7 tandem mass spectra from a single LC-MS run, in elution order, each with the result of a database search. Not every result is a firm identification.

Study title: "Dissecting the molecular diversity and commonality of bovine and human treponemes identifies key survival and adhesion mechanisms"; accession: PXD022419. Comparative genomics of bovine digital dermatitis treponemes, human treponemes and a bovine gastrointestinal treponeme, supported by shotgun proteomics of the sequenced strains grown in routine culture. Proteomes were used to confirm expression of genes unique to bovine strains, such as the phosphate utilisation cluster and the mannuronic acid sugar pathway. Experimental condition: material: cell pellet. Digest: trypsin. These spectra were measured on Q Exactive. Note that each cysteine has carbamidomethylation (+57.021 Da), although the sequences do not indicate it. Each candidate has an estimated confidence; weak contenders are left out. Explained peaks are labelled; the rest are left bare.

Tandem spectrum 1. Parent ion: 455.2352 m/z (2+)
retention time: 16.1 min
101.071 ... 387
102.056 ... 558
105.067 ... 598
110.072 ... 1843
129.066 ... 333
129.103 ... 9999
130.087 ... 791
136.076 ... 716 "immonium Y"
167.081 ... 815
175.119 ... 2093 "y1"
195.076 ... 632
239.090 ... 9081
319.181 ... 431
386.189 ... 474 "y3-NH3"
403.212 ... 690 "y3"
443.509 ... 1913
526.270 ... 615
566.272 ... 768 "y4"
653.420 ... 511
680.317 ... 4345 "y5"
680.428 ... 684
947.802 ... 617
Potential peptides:
* TKNYPMR - 95%
Share of listed intensity explained: 23% | Backbone bonds with an ion: 4 of 6 | Order not fixed by the main ion series: T1-K2, P5-M6

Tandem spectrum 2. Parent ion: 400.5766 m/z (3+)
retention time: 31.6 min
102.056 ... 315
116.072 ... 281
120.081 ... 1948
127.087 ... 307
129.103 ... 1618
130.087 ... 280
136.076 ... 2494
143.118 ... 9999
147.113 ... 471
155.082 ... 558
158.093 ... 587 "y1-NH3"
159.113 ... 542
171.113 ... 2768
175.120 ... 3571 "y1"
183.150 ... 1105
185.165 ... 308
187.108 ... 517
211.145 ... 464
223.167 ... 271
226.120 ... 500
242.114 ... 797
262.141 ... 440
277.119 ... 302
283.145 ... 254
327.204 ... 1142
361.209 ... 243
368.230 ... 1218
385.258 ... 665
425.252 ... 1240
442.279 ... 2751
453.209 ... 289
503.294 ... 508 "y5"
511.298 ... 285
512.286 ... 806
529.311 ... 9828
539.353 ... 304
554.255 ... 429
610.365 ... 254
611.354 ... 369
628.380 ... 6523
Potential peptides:
* LLDKNIGATVR - 50%

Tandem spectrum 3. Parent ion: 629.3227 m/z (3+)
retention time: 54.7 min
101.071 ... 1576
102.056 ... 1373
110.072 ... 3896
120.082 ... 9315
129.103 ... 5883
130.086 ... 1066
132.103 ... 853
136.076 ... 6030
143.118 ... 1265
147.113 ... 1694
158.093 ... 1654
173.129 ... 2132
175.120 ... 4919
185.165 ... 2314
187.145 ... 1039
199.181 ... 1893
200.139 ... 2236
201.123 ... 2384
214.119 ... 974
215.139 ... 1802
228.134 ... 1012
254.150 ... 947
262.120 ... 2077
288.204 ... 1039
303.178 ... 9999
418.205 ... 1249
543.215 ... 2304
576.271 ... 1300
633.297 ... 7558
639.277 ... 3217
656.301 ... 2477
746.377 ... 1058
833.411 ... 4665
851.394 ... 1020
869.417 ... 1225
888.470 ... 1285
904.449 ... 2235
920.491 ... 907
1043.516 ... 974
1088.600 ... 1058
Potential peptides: no peptide assigned

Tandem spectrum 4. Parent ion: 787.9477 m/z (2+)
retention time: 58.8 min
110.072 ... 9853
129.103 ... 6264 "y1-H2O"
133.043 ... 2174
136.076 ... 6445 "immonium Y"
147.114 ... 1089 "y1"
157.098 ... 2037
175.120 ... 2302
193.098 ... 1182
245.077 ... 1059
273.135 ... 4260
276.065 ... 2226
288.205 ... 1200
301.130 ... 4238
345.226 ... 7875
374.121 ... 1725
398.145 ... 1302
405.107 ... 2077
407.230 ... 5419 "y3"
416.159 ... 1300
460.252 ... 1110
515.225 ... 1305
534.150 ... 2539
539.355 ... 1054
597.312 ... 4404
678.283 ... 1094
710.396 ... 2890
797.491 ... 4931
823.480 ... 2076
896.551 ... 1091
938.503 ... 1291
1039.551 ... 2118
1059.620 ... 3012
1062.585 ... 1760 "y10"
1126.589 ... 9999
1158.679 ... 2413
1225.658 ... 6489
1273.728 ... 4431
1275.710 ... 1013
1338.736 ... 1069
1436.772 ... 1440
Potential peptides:
* IGTQLGLSVDAIPYK - 45%
Likely interfering peptide: HYDVYVPLVAEIR, charge 2, m/z 787.43; its peaks: 175.120 [y1], 288.205 [y2], 301.130 [b2], 416.159 [b3], 515.225 [b4], 678.283 [b5], 797.491 [y7], 896.551 [y8], 1059.620 [y9], 1436.772 [y12]

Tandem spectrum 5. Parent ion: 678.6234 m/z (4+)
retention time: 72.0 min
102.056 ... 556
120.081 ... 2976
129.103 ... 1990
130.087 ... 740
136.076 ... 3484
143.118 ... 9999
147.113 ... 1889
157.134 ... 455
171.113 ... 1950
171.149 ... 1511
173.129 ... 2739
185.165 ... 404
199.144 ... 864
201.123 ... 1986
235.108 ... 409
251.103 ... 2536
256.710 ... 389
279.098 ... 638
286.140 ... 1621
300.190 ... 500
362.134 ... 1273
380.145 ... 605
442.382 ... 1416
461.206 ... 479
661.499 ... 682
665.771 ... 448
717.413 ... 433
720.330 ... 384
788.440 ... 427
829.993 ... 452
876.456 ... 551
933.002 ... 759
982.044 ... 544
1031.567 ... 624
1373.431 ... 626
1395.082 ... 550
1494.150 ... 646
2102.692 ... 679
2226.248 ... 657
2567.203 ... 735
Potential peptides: unassigned

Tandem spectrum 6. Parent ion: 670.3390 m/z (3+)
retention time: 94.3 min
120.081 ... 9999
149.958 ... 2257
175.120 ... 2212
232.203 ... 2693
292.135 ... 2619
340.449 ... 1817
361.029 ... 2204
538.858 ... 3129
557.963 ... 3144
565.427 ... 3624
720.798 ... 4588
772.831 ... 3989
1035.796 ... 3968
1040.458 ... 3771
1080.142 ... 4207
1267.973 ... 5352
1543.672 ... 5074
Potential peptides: unassigned

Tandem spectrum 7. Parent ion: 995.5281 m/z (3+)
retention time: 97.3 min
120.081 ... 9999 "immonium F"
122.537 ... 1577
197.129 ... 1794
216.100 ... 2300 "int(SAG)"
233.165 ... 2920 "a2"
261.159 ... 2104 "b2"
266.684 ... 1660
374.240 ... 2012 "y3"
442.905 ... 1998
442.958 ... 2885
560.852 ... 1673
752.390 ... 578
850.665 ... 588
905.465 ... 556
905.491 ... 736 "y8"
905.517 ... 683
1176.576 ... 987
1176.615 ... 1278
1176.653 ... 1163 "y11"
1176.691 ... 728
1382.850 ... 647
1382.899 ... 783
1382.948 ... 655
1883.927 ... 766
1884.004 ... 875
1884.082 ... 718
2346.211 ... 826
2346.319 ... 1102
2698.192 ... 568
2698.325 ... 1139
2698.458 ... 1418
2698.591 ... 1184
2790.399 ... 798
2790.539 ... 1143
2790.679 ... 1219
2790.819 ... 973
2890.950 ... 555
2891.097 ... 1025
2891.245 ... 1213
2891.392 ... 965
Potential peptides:
* LFSFLEGGEVELTVSAGAGTITSTLENLK as its M+1 isotope - 30%
* FINGLRYTDAETMEIVQMVLTGKLNK - 20%